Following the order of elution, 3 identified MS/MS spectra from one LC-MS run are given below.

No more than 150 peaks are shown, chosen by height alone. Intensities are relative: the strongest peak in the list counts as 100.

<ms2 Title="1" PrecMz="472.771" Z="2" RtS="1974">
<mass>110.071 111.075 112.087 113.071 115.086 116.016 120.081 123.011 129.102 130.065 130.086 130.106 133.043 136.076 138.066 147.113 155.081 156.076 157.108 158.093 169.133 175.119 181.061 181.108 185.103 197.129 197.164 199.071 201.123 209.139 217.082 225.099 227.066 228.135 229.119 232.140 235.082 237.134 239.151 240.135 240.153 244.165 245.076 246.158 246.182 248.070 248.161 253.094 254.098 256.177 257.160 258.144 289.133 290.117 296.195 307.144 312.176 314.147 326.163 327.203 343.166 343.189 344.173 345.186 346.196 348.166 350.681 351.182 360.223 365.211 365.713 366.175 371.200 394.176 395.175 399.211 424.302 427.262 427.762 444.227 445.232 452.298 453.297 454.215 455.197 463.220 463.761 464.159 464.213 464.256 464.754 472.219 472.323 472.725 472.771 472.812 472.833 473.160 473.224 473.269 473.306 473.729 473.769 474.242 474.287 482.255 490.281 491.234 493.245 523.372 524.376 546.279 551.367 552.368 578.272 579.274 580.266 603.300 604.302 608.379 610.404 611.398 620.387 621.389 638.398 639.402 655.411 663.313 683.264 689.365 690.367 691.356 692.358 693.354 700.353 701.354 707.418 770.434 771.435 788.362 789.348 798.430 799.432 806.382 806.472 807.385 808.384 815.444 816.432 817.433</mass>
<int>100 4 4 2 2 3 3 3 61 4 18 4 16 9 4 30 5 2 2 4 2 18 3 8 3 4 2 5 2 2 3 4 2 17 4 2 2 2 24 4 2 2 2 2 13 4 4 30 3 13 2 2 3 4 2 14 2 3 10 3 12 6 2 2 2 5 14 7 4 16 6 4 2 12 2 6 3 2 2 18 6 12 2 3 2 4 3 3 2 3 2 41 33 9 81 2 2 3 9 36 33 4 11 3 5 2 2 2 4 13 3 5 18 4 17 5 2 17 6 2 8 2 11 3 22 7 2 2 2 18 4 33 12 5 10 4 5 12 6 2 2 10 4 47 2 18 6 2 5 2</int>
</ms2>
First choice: VRPVVSC[Carbamidomethyl]K (0.99)
Theoretical neutral mass: 943.5273 Da
Backbone bonds with an ion: 5 of 7
Precursor neutral mass: 943.527 Da
Fragment matches: y(1) +K = 147.113, y(2) +C[Carbamidomethyl] = 307.144, y(3) +S = 394.176, y(4) +V = 493.245, y(6) +PV = 689.365, y(6)++ = 345.186, b(2) +VR = 256.177, b(4) +PV = 452.298, b(5) +V = 551.367, b(6) +S = 638.398, b(7) +C[Carbamidomethyl] = 798.430, y(1)-H2O = 129.102, y(1)-NH3 = 130.086, y(2)-H2O = 289.133, y(2)-NH3 = 290.117, b(2)-NH3 = 239.151, b(6)-H2O = 620.387, a(4) = 424.302, a(5) = 523.372, a(6) = 610.404, a(7) = 770.434, precursor-H2O++ = 463.761, precursor-NH3++ = 464.256, precursor++ = 472.771, PVV internal = 296.195, Imm-R-NH3 = 112.087, Imm-C(cam) = 133.043, y(1)-H2O isotope = 130.106, b(2)-NH3 isotope = 240.153, y(3) isotope = 395.175, b(4) isotope = 453.297, precursor-NH3++ isotope = 464.754, a(5) isotope = 524.376, b(5) isotope = 552.368, b(6)-H2O isotope = 621.389, b(6) isotope = 639.402, y(6) isotope = 690.367, a(7) isotope = 771.435, b(7) isotope = 799.432
Probably co-isolated: EDPGFSHR, charge 2, m/z 472.72; its peaks: y(1) = 175.119, b(2) = 245.076, y(2) = 312.176, y(3) = 399.211, y(4) = 546.279, y(5) = 603.300, y(6) = 700.353

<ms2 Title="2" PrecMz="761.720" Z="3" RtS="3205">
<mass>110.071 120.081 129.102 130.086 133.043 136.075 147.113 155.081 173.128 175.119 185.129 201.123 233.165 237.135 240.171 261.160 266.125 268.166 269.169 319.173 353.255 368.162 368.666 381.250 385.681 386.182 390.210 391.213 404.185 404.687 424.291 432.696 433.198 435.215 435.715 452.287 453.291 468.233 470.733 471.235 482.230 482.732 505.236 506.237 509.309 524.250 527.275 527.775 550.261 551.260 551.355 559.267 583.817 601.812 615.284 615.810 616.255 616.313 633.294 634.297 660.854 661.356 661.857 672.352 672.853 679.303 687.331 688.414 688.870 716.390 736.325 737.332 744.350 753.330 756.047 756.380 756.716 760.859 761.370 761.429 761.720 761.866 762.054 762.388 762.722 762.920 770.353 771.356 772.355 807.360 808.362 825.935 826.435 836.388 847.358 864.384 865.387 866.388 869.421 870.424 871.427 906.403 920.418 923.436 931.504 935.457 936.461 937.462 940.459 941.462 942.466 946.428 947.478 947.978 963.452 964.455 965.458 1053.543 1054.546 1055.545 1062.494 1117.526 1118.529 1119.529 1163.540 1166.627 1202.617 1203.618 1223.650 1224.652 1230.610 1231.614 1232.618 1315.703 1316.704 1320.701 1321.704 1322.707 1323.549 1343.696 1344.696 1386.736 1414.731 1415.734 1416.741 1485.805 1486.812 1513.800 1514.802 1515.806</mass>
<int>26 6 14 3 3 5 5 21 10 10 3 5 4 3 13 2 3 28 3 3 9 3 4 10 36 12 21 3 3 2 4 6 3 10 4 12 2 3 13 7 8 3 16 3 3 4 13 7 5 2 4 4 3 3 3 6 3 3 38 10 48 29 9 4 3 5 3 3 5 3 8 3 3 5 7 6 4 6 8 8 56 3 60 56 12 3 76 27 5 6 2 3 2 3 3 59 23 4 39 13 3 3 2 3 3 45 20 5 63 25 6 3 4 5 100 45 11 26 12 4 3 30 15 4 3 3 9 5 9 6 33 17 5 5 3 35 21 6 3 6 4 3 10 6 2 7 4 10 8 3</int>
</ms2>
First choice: RTYEEGAGVPGLIAVHQDASGR (0.99)
Theoretical neutral mass: 2282.1404 Da
Backbone bonds with an ion: 17 of 21
Precursor neutral mass: 2282.138 Da
Fragment matches: y(1) +R = 175.119, y(3) +SG = 319.173, y(4) +A = 390.210, y(5) +D = 505.236, y(6) +Q = 633.294, y(7) +H = 770.353, y(7)++ = 385.681, y(8) +V = 869.421, y(8)++ = 435.215, y(9) +A = 940.459, y(9)++ = 470.733, y(10) +I = 1053.543, y(10)++ = 527.275, y(11) +L = 1166.627, y(11)++ = 583.817, y(12) +G = 1223.650, y(13) +P = 1320.701, y(13)++ = 660.854, b(4) = 550.261, b(5) +E = 679.303, b(6) +G = 736.325, b(6)++ = 368.666, b(7) +A = 807.360, b(7)++ = 404.185, b(8) +G = 864.384, b(8)++ = 432.696, b(9) +V = 963.452, b(9)++ = 482.230, b(11) +PG = 1117.526, b(11)++ = 559.267, b(12) +L = 1230.610, b(12)++ = 615.810, b(13) +I = 1343.696, b(13)++ = 672.352, b(14) +A = 1414.731, b(15) +V = 1513.800, b(16)++ +H = 825.935, b(18)++ +QD = 947.478, y(6)-H2O = 615.284, y(7)-NH3 = 753.330, y(9)-NH3 = 923.436, b(8)-NH3 = 847.358, b(9)-NH3 = 946.428, a(8) = 836.388, a(9) = 935.457, a(12) = 1202.617, a(13) = 1315.703, a(14) = 1386.736, a(15) = 1485.805, precursor-NH3+++ = 756.047, precursor+++ = 761.720, PG internal = 155.081, IA internal = 185.129, VH internal = 237.135, HQ internal = 266.125, PGL internal = 268.166, PGLI internal = 381.250, PGLIA internal = 452.287, PGLIAV internal = 551.355, Imm-H = 110.071, Imm-Y = 136.075, PGL internal isotope = 269.169, y(7)++ isotope = 386.182, y(4) isotope = 391.213, b(7)++ isotope = 404.687, b(8)++ isotope = 433.198, y(8)++ isotope = 435.715, PGLIA internal isotope = 453.291, y(9)++ isotope = 471.235, b(9)++ isotope = 482.732, y(5) isotope = 506.237, y(10)++ isotope = 527.775, b(4) isotope = 551.260, b(12)++ isotope = 616.313, y(6) isotope = 634.297, y(13)++ isotope = 661.356, y(13)++ 2nd isotope = 661.857, b(13)++ isotope = 672.853, b(6) isotope = 737.332, precursor-NH3+++ isotope = 756.380, precursor-NH3+++ 2nd isotope = 756.716, precursor+++ isotope = 762.054, precursor+++ 2nd isotope = 762.388, precursor+++ 3rd isotope = 762.722, y(7) isotope = 771.356, y(7) 2nd isotope = 772.355, b(7) isotope = 808.362, b(16)++ isotope = 826.435, b(8) isotope = 865.387, b(8) 2nd isotope = 866.388, y(8) isotope = 870.424, y(8) 2nd isotope = 871.427, a(9) isotope = 936.461, a(9) 2nd isotope = 937.462, y(9) isotope = 941.462, y(9) 2nd isotope = 942.466, b(18)++ isotope = 947.978, b(9) isotope = 964.455, b(9) 2nd isotope = 965.458, y(10) isotope = 1054.546, y(10) 2nd isotope = 1055.545, b(11) isotope = 1118.529, b(11) 2nd isotope = 1119.529, a(12) isotope = 1203.618, y(12) isotope = 1224.652, b(12) isotope = 1231.614, b(12) 2nd isotope = 1232.618, a(13) isotope = 1316.704, y(13) isotope = 1321.704, y(13) 2nd isotope = 1322.707, b(13) isotope = 1344.696, b(14) isotope = 1415.734, b(14) 2nd isotope = 1416.741, a(15) isotope = 1486.812, b(15) isotope = 1514.802, b(15) 2nd isotope = 1515.806

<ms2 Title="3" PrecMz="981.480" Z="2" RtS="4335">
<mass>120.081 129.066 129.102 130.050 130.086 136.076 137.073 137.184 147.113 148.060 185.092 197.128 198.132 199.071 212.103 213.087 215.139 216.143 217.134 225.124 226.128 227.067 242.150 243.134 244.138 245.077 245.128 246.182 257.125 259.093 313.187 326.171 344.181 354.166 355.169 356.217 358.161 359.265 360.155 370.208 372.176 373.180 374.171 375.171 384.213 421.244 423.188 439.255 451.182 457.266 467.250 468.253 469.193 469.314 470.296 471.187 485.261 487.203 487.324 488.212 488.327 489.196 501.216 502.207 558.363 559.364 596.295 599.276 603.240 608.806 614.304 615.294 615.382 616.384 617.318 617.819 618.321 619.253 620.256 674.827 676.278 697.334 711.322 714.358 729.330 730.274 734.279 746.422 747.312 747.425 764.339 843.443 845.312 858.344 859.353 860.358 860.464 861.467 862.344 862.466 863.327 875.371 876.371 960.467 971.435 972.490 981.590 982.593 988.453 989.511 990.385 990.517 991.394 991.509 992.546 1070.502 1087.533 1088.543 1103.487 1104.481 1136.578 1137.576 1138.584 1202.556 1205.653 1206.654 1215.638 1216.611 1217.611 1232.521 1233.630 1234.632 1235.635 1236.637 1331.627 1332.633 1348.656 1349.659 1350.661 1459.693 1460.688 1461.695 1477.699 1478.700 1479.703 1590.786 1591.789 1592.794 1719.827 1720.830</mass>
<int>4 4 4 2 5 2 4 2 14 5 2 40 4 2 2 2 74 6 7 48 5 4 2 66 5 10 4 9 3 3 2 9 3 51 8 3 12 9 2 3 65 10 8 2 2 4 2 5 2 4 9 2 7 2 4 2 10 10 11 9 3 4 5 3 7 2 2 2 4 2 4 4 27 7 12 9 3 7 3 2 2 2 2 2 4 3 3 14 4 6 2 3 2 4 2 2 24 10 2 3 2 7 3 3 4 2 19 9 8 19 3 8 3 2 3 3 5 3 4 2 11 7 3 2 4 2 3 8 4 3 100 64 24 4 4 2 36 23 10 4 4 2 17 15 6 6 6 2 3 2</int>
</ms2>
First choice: EIELEDPFENMGAQLVK (0.99)
Theoretical neutral mass: 1960.9452 Da
Backbone bonds with an ion: 15 of 16
Precursor neutral mass: 1960.945 Da
Fragment matches: y(1) +K = 147.113, y(2) +V = 246.182, y(3) +L = 359.265, y(4) +Q = 487.324, y(5) +A = 558.363, y(6) +G = 615.382, y(7) +M = 746.422, y(8) +N = 860.464, y(9) +E = 989.511, y(10) +F = 1136.578, y(11) +P = 1233.630, y(11)++ = 617.318, y(12) +D = 1348.656, y(12)++ = 674.827, y(13) +E = 1477.699, y(14) +L = 1590.786, y(15) +E = 1719.827, b(2) +EI = 243.134, b(3) +E = 372.176, b(4) +L = 485.261, b(5) +E = 614.304, b(6) +D = 729.330, y(1)-H2O = 129.102, y(1)-NH3 = 130.086, y(4)-H2O = 469.314, y(4)-NH3 = 470.296, y(8)-NH3 = 843.443, y(11)-NH3 = 1216.611, y(11)-NH3++ = 608.806, y(12)-NH3 = 1331.627, y(13)-H2O = 1459.693, b(2)-H2O = 225.124, b(3)-H2O = 354.166, b(4)-H2O = 467.250, b(5)-H2O = 596.295, b(6)-H2O = 711.322, a(2) = 215.139, a(3) = 344.181, a(4) = 457.266, GA internal = 129.066, DP-CO internal = 185.092, DP internal = 213.087, PF-CO internal = 217.134, ED-H2O internal = 227.067, QL internal = 242.150, ED internal = 245.077, PF internal = 245.128, GAQ internal = 257.125, AQL internal = 313.187, IEL internal = 356.217, LED internal = 358.161, DPF internal = 360.155, GAQL internal = 370.208, PFE internal = 374.171, ELED internal = 487.203, PFEN internal = 488.212, EDPF internal = 489.196, PFENM internal = 619.253, PFENMG internal = 676.278, Imm-F = 120.081, a(2) isotope = 216.143, b(2)-H2O isotope = 226.128, b(2) isotope = 244.138, b(3)-H2O isotope = 355.169, b(3) isotope = 373.180, PFE internal isotope = 375.171, b(4)-H2O isotope = 468.253, y(4) isotope = 488.327, y(5) isotope = 559.364, y(6) isotope = 616.384, y(11)++ isotope = 617.819, y(11)++ 2nd isotope = 618.321, PFENM internal isotope = 620.256, y(7) isotope = 747.425, y(8) isotope = 861.467, y(8) 2nd isotope = 862.466, y(9) isotope = 990.517, y(10) isotope = 1137.576, y(10) 2nd isotope = 1138.584, y(11)-NH3 isotope = 1217.611, y(11) isotope = 1234.632, y(11) 2nd isotope = 1235.635, y(11) 3rd isotope = 1236.637, y(12)-NH3 isotope = 1332.633, y(12) isotope = 1349.659, y(12) 2nd isotope = 1350.661, y(13)-H2O isotope = 1460.688, y(13)-H2O 2nd isotope = 1461.695, y(13) isotope = 1478.700, y(13) 2nd isotope = 1479.703, y(14) isotope = 1591.789, y(14) 2nd isotope = 1592.794, y(15) isotope = 1720.830

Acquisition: Digested with trypsin. MS/MS on Orbitrap Exploris 480, fragmentation by HCD.